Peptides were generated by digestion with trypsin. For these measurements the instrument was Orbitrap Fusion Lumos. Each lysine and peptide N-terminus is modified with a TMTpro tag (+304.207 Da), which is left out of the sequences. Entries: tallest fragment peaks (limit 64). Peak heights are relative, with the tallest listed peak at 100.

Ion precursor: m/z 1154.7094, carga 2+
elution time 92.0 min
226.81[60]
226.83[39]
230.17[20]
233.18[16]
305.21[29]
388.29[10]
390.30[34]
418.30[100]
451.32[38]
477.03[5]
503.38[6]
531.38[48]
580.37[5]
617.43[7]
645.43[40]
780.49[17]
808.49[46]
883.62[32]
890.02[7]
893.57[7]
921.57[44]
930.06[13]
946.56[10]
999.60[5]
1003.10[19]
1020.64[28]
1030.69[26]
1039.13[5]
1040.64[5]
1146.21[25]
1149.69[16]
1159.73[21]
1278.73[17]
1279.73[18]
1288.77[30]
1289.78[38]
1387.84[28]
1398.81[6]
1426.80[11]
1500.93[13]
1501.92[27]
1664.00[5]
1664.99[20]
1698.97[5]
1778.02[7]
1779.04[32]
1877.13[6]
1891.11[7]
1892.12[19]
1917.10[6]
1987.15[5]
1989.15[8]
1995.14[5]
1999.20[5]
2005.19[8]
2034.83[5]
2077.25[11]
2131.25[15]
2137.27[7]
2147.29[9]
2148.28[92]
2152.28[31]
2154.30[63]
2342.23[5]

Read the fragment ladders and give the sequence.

For the precursor at m/z 1154.7094 in charge state 2+, the neutral mass is 2307.404 Da.

y ions in order from the C-terminus, measured from water plus a proton (19.018):
y1 451.32: +432.30 = K(+304.21)
y2 883.62: +432.30 = K(+304.21)
y3 1030.69: +147.07 = F
y4 1159.73: +129.04 = E
y5 1288.77: +129.04 = E
y6 1387.84: +99.07 = V
y7 1500.93: +113.09 = L/I
y8 1664.00: +163.07 = Y
y10 1891.11: +227.11 = tentatively L/I + N, or Q + V, order unknown
Last y ion to whole peptide (MH+): 417.30 = L/I with the terminal +304.21

b series, N-terminal end first, starting from the mass of a proton (1.007):
b1 418.30: +417.29 = L/I with the terminal +304.21
b2 531.38: +113.08 = L/I
b3 645.43: +114.05 = N
b4 808.49: +163.06 = Y
b5 921.57: +113.08 = L/I
b6 1020.64: +99.07 = V
b7 1149.69: +129.05 = E
b8 1278.73: +129.04 = E
Last b ion to whole peptide (MH+, less water): 1011.67 = a gap (residues unknown)

The spectrum is assigned to LINYLVEEFKK, calculated mass 2307.402 Da. Telling L from I takes more than these masses.

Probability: 99%
Fragment assignments: 418.30: b(1); 531.38: b(2); 808.49: b(4); 921.57: b(5); 645.43: b(3); 1289.78: y(5) 13C; 451.32: y(1); 390.30: a(1); 883.62: y(2); 1288.77: y(5); 305.21: tag ion; 1020.64: b(6); 1387.84: y(6); 1030.69: y(3); 1159.73: y(4); 1279.73: b(8) 13C; 780.49: a(4); 1278.73: b(8); 1149.69: b(7); 1500.93: y(7); 617.43: a(3); 1778.02: y(9); 1891.11: y(10); 893.57: a(5); 503.38: a(2); 580.37: FK internal; 1664.00: y(8)